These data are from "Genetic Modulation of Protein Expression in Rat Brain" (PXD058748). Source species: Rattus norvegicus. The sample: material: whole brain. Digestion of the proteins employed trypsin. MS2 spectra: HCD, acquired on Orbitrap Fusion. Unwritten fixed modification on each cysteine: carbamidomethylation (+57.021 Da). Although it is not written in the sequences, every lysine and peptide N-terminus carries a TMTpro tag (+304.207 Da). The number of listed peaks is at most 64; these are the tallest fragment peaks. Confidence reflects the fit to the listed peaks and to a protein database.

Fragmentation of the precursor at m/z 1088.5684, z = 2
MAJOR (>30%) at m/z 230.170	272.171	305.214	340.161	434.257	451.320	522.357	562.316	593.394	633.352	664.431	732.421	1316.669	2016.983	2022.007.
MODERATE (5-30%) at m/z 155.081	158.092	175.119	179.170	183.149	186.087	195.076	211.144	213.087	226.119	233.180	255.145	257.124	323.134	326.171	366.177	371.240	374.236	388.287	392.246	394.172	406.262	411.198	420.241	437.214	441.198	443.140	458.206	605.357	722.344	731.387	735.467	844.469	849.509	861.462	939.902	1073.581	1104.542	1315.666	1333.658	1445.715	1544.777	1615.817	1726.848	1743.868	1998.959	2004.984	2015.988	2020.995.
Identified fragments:
y1 +R	175.12
y2 +P	272.17
y3 +V	371.24
y6 +SCL	731.39
y7 +L	844.47
y12	1315.67
b1 +E	434.26
b2 +Q	562.32
b3 +A	633.35
b4 +V	732.42
b5 +E	861.46
b8 +GGE	1104.54
y1-NH3	158.09
y2-NH3	255.15
a1	406.26
a3	605.36
cleaved tag	305.21
Top hit: EQAVEGGEVELSCLVPR
Estimated probability: 99%
Chemical formula: C86[13C]7H155N23[15N]2O32S; Intensity explained: 32%; Bonds covered: 11 of 16; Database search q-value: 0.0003; Protein: Cell adhesion molecule 4 (Cadm4, Q1WIM1); Position in protein: 133-149; Order not fixed by the main ion series: G6-E8, V9-E10, S12-L14